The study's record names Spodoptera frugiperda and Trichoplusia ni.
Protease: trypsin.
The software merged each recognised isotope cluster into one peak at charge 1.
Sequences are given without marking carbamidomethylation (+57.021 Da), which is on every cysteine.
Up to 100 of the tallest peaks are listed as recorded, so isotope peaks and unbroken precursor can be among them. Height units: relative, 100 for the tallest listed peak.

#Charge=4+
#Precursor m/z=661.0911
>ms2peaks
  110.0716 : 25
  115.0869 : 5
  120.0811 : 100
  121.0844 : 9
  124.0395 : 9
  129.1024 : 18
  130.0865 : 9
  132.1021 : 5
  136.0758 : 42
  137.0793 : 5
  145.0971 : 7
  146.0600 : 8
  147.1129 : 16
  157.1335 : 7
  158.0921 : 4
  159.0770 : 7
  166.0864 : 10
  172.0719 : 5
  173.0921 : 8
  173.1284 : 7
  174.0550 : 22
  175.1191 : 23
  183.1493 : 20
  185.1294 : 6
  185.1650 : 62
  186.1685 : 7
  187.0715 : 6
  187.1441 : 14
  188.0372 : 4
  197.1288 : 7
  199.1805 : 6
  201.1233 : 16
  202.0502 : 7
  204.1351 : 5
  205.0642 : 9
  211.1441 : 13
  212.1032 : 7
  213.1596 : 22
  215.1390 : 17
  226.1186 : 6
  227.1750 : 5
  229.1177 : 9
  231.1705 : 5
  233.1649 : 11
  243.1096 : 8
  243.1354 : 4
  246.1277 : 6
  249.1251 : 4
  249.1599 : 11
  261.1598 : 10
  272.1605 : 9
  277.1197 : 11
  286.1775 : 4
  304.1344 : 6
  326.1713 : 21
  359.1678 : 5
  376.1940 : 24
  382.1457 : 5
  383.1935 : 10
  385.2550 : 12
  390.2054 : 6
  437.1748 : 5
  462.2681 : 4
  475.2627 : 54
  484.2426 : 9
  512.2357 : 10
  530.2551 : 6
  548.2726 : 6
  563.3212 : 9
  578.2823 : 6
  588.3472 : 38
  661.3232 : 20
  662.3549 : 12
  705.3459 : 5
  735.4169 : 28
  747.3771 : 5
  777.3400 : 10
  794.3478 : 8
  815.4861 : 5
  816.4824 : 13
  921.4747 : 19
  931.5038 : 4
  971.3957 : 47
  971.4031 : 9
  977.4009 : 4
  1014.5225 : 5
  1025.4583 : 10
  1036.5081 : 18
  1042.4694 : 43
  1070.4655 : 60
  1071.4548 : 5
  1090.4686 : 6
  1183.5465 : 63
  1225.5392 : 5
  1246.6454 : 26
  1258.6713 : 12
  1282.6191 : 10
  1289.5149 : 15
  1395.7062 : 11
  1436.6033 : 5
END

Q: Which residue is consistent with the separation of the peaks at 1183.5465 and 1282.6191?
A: The interval measures 99.0726 and matches valine (V), residue mass 99.0684.

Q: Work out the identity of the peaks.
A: 110.07 imm H; 120.08 imm F; 121.08 imm F iso1; 158.09 y1-NH3; 175.12 y1; 185.17 a2; 186.17 a2 iso1; 213.16 b2; 326.17 int PLD; 359.17 y3-NH3; 376.19 y3; 383.19 int PLDG; 390.21 int EFL; 475.26 y4; 512.24 int PLDGE; 588.35 y5; 735.42 y6; 921.47 y8; 1036.51 y9; 1183.55 b11; 1246.65 y11; 1282.62 b12; 1395.71 b13

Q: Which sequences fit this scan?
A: VIPSDHPHEGNVLPLDGEFLVNSR
P(correct): 99%
Also possible: nothing close

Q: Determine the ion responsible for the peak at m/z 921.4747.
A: The identity of the m/z 921.4747 peak is y8: the last 8 residues (GEFLVNSR), charge 1+.

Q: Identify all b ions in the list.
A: b2, b11, b12 and b13.